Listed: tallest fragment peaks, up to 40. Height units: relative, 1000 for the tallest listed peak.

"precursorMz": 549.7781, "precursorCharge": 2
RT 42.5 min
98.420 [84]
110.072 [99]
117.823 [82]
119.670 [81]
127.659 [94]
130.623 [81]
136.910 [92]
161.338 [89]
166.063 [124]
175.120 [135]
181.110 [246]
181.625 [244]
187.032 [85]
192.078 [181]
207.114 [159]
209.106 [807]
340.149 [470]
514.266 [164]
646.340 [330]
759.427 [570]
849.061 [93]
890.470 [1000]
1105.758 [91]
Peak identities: 890.470 (y7), 209.106 (b2), 759.427 (y6), 340.149 (b3), 646.340 (y5), 181.110 (a2), 514.266 (y8 2+), 175.120 (y1), 110.072 (immonium H)
Interpretation: AHMIWVGER
Probability correct: 0.50
Next best: AHMLWVGER, probability 0.50
The sequence fits with Ile and with Leu.

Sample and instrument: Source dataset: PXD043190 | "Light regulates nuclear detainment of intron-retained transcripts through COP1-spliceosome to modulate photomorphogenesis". The sample was taken from Arabidopsis thaliana. Recorded for this sample: genotype: DCS2 overexpression (YFP tag); treatment: immunoprecipitation bait DCS2 (YFP tag). Digestion of the proteins employed trypsin. Which instrument and fragmentation? Orbitrap Fusion and HCD.